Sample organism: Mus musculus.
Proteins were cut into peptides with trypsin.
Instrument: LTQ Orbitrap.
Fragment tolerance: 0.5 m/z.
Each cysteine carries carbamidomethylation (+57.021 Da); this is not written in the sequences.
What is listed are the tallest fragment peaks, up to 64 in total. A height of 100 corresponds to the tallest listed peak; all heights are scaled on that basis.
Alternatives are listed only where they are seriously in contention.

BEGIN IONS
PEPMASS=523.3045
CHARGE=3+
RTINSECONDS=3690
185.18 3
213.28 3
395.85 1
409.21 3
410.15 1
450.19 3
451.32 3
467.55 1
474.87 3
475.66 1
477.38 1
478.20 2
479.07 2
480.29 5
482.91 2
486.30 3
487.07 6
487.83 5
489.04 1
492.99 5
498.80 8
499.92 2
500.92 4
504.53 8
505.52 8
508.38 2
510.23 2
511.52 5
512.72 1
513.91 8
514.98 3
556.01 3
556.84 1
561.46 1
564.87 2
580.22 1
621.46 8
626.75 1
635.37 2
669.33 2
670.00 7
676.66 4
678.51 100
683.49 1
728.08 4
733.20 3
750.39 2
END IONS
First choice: LVNLQHLDLLNNR(+6) (near certain)
Formula: C62[13C]6H116N22O20; Precursor error: -1.3 ppm; Share of listed intensity explained: 52%; Cleavages seen: 8 of 12; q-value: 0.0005; Source protein: Leucine-rich repeat-containing protein 59 (Lrrc59, Q922Q8); Order not shown by the fragments: H6-L7, N11-R13
Peak labels: 409.21 -> y3, 635.37 -> y5, 750.39 -> y6, 500.92 -> y8^2+, 564.87 -> y9^2+, 621.46 -> y10^2+, 678.51 -> y11^2+, 728.08 -> y12^2+, 213.28 -> b2, 185.18 -> a2